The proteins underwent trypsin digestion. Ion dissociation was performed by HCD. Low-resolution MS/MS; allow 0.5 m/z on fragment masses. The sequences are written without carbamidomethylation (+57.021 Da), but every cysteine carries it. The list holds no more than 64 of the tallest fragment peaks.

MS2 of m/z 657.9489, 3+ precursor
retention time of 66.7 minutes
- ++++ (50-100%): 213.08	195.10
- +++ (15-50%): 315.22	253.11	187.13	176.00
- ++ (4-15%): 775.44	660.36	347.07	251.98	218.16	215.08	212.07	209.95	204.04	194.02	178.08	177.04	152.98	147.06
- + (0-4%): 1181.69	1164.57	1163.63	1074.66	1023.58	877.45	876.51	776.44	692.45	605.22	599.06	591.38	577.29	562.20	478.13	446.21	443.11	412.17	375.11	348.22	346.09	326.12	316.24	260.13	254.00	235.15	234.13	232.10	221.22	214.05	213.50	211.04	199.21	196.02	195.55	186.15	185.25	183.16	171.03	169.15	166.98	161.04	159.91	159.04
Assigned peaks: {"147.06": "y1", "218.16": "y2", "315.22": "y3", "660.36": "y6", "775.44": "y7", "876.51": "y8", "1023.58": "y9", "1181.69": "y11", "591.38": "y11++", "215.08": "b2", "375.11": "b3", "446.21": "b4", "187.13": "a2", "347.07": "a3", "776.44": "y7 isotope"}
Peptide: DVCADMVGTFTDTEDPAK
Conf.: firm
Competing matches: none
Modifications: only the fixed ones | Elemental formula: C81H126N20O33S2 | Explained intensity: 22% | Cleavages seen: 11 of 17 | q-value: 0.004 | Precursor neutral mass: 1970.825 Da